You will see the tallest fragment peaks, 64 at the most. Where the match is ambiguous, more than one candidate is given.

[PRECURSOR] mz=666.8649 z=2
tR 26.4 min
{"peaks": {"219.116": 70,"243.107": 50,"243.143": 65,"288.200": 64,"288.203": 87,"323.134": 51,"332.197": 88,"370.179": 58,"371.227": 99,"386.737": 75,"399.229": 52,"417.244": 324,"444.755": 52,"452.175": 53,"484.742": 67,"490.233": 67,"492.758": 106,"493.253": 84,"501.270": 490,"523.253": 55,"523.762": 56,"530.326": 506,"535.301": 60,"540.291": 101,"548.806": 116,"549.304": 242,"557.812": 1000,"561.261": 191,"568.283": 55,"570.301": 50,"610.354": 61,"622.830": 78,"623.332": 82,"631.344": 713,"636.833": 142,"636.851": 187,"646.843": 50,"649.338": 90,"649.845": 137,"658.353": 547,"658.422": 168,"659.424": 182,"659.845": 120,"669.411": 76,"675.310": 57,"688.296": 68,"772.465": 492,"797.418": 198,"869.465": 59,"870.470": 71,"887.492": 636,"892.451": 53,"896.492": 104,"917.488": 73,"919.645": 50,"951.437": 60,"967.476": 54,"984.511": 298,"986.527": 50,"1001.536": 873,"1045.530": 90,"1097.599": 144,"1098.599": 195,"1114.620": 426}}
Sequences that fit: {"AFLNDNKIEIR": "99%"}
Modifications: none
Chemical formula: C59H97N17O18
Calculated monoisotopic mass: 1331.7197 Da
Precursor mass error: -3.4 ppm
Bonds covered: 9 of 10
Protein match: Lipoprotein (NU08_3648, A0A444VUH0)
Neutral mass: 1331.715 Da
Stretches of unproven order: I10-R11
Ion assignments: y9 2+ = 557.812 | y8 = 1001.536 | y10 2+ = 631.344 | y7 = 887.492 | p-NH3 2+ = 658.353 | y4 = 530.326 | y6 = 772.465 | y8 2+ = 501.270 | y9 = 1114.620 | y3 = 417.244 | y8-NH3 = 984.511 | y9-NH3 2+ = 549.304 | y9-NH3 13C = 1098.599 | b5 = 561.261 | y5 = 658.422 | y9-NH3 = 1097.599 | y9-H2O 2+ = 548.806 | y8-NH3 2+ = 492.758 | KIE internal = 371.227 | b9 = 1045.530 | b3 = 332.197 | y2 = 288.203 | y10-NH3 2+ 13C = 623.332 | y10-NH3 2+ = 622.830 | y6 2+ = 386.737 | y7-NH3 = 870.470 | NK internal = 243.143 | b6 = 675.310 | y3-H2O = 399.229

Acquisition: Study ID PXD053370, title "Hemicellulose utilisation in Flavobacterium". The sample was obtained from Flavobacterium sp. F52. Protein digestion was performed with trypsin. The data come from Orbitrap Fusion.